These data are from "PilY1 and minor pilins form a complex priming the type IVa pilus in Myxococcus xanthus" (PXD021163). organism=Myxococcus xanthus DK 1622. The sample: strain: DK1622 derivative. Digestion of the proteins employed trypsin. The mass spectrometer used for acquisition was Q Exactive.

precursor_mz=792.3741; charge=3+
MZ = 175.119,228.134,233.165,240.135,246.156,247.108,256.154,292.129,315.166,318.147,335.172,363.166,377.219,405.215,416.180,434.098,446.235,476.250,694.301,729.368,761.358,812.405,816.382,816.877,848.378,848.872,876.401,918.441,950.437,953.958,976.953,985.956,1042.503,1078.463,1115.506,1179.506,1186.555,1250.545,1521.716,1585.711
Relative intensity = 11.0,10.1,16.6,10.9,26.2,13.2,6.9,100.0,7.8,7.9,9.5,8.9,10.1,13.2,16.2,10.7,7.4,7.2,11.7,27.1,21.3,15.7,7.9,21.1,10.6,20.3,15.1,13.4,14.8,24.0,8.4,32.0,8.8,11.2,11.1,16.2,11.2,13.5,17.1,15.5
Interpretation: SGFIASVQPTHATSDM(ox)PWAEAR
P(correct): 99%
Next best: nothing close
Matched intensity: 76%; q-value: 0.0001
Fragment ions: 175.12 [y1], 246.16 [y2], 446.24 [y4], 729.37 [y6], 876.40 [y7], 1078.46 [y9], 1179.51 [y10], 1250.55 [y11], 694.30 [y12++], 1585.71 [y14], 950.44 [y17++], 985.96 [y18++], 1042.50 [y19++], 292.13 [b3], 405.22 [b4], 476.25 [b5], 812.41 [y7-CH4SO], 1115.51 [y10-CH4SO], 1186.56 [y11-CH4SO], 1521.72 [y14-CH4SO], 848.38 [y15-H2O++], 848.87 [y15-NH3++], 918.44 [y17-CH4SO++], 953.96 [y18-CH4SO++], 976.95 [y18-H2O++], 377.22 [a4], 228.13 [internal VQ], 315.17 [internal SVQ]